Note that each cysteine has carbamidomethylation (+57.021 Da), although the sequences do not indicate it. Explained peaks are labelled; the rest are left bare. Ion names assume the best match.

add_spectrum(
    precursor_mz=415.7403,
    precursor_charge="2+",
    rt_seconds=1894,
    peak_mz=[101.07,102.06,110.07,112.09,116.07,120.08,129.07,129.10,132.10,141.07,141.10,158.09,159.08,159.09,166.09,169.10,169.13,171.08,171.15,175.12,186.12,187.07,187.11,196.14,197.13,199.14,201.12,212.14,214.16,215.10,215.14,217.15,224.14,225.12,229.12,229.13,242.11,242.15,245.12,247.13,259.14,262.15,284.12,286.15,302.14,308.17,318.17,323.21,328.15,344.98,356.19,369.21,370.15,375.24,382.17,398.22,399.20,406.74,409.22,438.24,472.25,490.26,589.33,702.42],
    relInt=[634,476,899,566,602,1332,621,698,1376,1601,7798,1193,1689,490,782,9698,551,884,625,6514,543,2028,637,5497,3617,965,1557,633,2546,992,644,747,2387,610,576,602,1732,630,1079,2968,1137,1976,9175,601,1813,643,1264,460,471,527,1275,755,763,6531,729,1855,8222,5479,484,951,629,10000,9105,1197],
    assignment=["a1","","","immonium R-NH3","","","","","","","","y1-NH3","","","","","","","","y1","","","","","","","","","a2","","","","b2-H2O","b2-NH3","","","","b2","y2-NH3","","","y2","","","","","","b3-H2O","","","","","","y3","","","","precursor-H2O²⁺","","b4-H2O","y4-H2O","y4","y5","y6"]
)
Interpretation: QLVDLSR (firm, 99%)
Modifications: none | Elemental formula: C35H63N11O12 | Monoisotopic mass: 829.4658 Da | Bonds covered: 6 of 6 | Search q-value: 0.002 | Taxon: Homo sapiens | Precursor neutral mass: 829.466 Da | Specificity: one end was not made by the enzyme

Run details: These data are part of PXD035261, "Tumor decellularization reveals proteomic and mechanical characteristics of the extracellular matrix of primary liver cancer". organism=Homo sapiens. Proteins were subjected to digestion with trypsin. The mass spectrometer used was Orbitrap Fusion Lumos, with HCD as the fragmentation method.